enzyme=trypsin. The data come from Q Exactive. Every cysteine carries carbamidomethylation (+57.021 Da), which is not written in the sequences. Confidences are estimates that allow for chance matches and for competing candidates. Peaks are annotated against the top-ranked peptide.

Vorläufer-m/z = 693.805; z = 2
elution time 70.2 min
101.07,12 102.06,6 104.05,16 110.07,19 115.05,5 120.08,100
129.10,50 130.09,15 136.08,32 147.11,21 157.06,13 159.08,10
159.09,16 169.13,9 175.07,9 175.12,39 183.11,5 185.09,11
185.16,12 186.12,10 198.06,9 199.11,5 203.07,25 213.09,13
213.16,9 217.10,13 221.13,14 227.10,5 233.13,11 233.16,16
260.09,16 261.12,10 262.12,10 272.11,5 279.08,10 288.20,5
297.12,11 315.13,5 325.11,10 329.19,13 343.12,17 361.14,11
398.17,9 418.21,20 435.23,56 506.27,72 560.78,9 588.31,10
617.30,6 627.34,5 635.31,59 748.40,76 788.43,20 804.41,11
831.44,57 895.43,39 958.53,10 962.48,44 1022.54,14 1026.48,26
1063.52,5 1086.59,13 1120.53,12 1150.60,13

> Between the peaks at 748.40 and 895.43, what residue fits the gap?
The peaks are 147.03 apart, matching methionine (M) with oxidation with residue mass 147.04.

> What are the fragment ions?
ion	m/z
E immonium	102.06
M immonium	104.05
Y immonium	136.08
int GT	159.08
a2	175.07
y1	175.12
b2	203.07
int PY-CO	233.13
b3	260.09
int PY	261.12
int MM[+15.9949]	279.08
b4-H2O	343.12
b4	361.14
y3-NH3	418.21
y3	435.23
y4	506.27
y5-H2O	617.30
y5	635.31
y6	748.40
y7-CH4SO	831.44
y7	895.43
y8-CH4SO	962.48
y8	1026.48
y9-CH4SO	1063.52

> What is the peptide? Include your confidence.
SDGTMM[+15.9949]LEAPYR - very high, 99%

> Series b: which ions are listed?
b2, b3 and b4.

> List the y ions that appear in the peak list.
y1, y3, y4, y5, y6, y7 and y8.

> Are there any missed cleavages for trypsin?
Missed cleavages: none.